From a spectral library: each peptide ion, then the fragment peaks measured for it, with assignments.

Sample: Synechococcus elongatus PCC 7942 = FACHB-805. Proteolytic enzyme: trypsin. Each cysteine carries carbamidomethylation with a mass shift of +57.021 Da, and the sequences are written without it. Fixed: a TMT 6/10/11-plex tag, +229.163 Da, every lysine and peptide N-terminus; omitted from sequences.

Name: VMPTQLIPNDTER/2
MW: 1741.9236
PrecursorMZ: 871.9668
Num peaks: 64
110.07 15
112.09 5 imm(R-NH3)
120.08 7
136.08 6
158.09 5 y(1)-NH3
173.15 4
175.12 41 y(1)
176.16 7
186.15 4
188.16 4
199.11 4 internal PT
212.10 4 internal PN
229.17 3
230.17 100 cleaved tag
248.18 33
269.12 4
301.21 9
301.24 44 a(1)
302.41 3
304.16 5 y(2)
309.15 5 internal PTQ-H2O
327.13 10 internal PND
327.17 11 internal PTQ
328.25 3
329.24 71 b(1)
376.28 8
405.21 38 y(3)
414.29 7
432.29 11 a(2)
440.25 10 internal PTQL
460.28 48 b(2)
473.33 4
553.33 4 internal PTQLI
557.22 3 internal PNDTE
561.36 5
571.29 3
604.83 3
658.37 5 b(4)
671.30 5
674.07 3
684.37 3
714.31 9 y(6)-NH3
731.33 22 y(6)
758.44 4 a(5)
761.44 3
786.44 20 b(5)
844.42 6 y(7)
844.49 4
850.45 3
899.52 18 b(6)
957.50 6 y(8)
1012.61 9 b(7)
1085.55 4 y(9)
1186.60 3 y(10)
1187.60 4 y(10) iso1
1283.66 26 y(11)
1284.66 40 y(11) iso1
1414.70 13 y(12)
1415.70 21 y(12) iso1
1514.77 8
1568.77 4
1584.81 9
1585.81 30
1588.81 11
Estimated confidence: almost certain

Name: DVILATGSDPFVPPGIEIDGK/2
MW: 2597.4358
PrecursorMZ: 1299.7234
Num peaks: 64
175.12 2
217.13 2 internal PF-CO
230.17 22 cleaved tag
245.13 3 internal PF
248.18 4
273.21 2
337.22 2
344.20 2 internal PFV
345.20 22 b(1)
361.14 2 internal TGSD
365.22 3 internal PPGI
376.28 5 y(1)
397.21 2 internal PGIE
414.29 2
416.27 12 a(2)
433.30 47 y(2)
444.27 37 b(2)
494.26 6 internal PPGIE
529.35 8 a(3)
548.32 9 y(3)
556.34 2
557.35 45 b(3)
561.36 3
577.83 6
579.35 2
607.34 4 internal PPGIEI
632.40 3
642.44 5 a(4)
661.41 9 y(4)
670.43 39 b(4)
713.48 2 a(5)
722.37 12
741.47 34 b(5)
761.44 5
790.45 7 y(5)
797.40 2
798.49 2
824.51 3 b(6)-H2O
842.52 11 b(6)
881.53 3 b(7)-H2O
889.50 6
899.54 6 b(7)
903.54 2 y(6)
925.50 2
958.58 2 a(8)
960.56 14 y(7)
986.57 6 b(8)
997.54 3
999.55 3
1057.61 17 y(8)
1073.58 3
1083.59 6 b(9)-H2O
1101.60 42 b(9)
1136.65 11 y(9)-H2O
1153.66 3
1154.66 100 y(9)
1198.65 3 b(10)
1253.73 5 y(10)
1317.73 5 a(11)
1327.71 2 b(11)-H2O
1345.72 12 b(11)
1416.79 4 a(12)
1444.79 8 b(12)
1497.85 13 y(12)
Estimated confidence: almost certain

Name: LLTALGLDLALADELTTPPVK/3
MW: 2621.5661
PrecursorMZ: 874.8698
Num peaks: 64
120.08 8
143.12 8 internal LG-CO
157.13 6 internal AL-CO
171.11 16 internal LG
175.12 6
181.10 6 internal TP-H2O
185.09 10
185.13 9 internal AL
187.07 8 internal AD
197.13 7 internal PV
199.11 6 internal TP
201.12 6 internal LD-CO
216.10 7
229.12 8 internal LD
230.17 24 cleaved tag
244.09 8
245.08 9 internal DE
258.11 9
286.14 25 internal GLD
286.70 8 y(3)++
294.18 9 internal PPV
300.16 10 internal DLA
311.17 7
312.19 9
335.23 16 y(4)++
342.24 14
343.25 14 b(1)
376.19 7
376.28 33 y(1)
377.76 28
399.22 10 internal LGLD
399.77 14
413.27 12
442.32 7
456.31 15
456.34 9 b(2)
475.34 8 y(2)
499.30 14
513.36 12
513.82 11
557.39 11 b(3)
562.27 10
570.37 10
572.40 40 y(3)
584.40 40
605.88 7
628.42 29 b(4)
669.45 100 y(4)
683.47 44
741.51 30 b(5)
754.50 23
770.50 14 y(5)
798.53 32 b(6)
825.54 7
871.55 7 y(6)
911.61 8 b(7)
940.57 8
986.54 44
997.59 21
1026.64 50 b(8)
1139.73 9 b(9)
1186.66 16
1210.76 12 b(10)
1285.73 6
Estimated confidence: almost certain

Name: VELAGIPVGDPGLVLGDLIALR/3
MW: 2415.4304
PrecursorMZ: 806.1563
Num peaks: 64
110.07 4
116.07 3
120.08 14
136.08 12
155.08 27 internal PG
158.09 4 y(1)-NH3
159.09 12
169.13 29 internal PV-CO
171.11 4 internal GI
175.12 21 y(1)
183.15 6 internal IP-CO
185.17 4
197.13 14 internal PV
211.14 3 internal IP
230.17 24 cleaved tag
240.17 6
248.18 5
254.15 9 internal PVG
268.17 23 internal GIP
270.11 5 internal GDP
271.18 3 y(2)-NH3
286.14 8 internal LGD
288.20 3 y(2)
301.24 5 a(1)
329.24 9 b(1)
339.24 8
342.21 4 y(3)-NH3
345.20 3
359.24 7 y(3)
367.23 8 internal GIPV
369.18 40 internal PVGD
376.28 17
399.22 4 internal LGDL
430.29 3 a(2)
458.28 20 b(2)
472.32 4 y(4)
475.34 6
523.25 7 internal PVGDPG
530.35 5
543.37 5 a(3)
545.28 5
571.37 18 b(3)
585.41 27 y(5)
638.37 3
642.40 22 b(4)
645.45 5
658.88 3
691.40 6
699.42 100 b(5)
705.41 7
757.46 33 y(7)
777.47 7
784.51 24 a(6)
812.51 67 b(6)
870.54 36 y(8)
890.56 5
901.53 11
969.61 26 y(9)
1008.63 6 b(8)
1082.69 6 y(10)
1139.72 10 y(11)
1180.68 15 b(10)
1236.77 41 y(12)
1408.82 5 y(14)
Estimated confidence: almost certain

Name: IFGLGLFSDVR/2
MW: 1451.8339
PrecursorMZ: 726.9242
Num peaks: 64
110.07 36
120.08 66 imm(F)
133.06 28
136.08 45
155.08 14
157.10 10
158.09 10 y(1)-NH3
159.09 6
167.08 20
175.12 46 y(1)
185.09 15
188.16 6
200.10 6
201.09 7
212.10 11
216.10 6
217.08 11
230.17 100 cleaved tag
233.17 13
234.11 18
240.10 10
248.18 22
273.21 7
274.19 70 y(2)
280.17 10
298.18 10
301.21 22
312.17 9
314.15 6
315.26 19 a(1)
340.16 29
343.25 19 b(1)
352.16 8
376.28 13
380.16 12
383.20 10
411.20 21
414.29 33
490.32 9 b(2)
501.32 8
533.36 6
547.34 8 b(3)
561.36 44
601.34 6
614.37 6
632.40 42
714.43 9
717.45 13 b(5)
733.45 6
761.44 36
778.47 9
830.54 7 b(6)
862.51 8
889.50 27
890.50 33
958.49 13
972.55 6
1056.57 8
1110.59 6 y(10)
1111.60 10
1180.66 9
1194.61 11
1296.72 10
1298.73 8
Estimated confidence: almost certain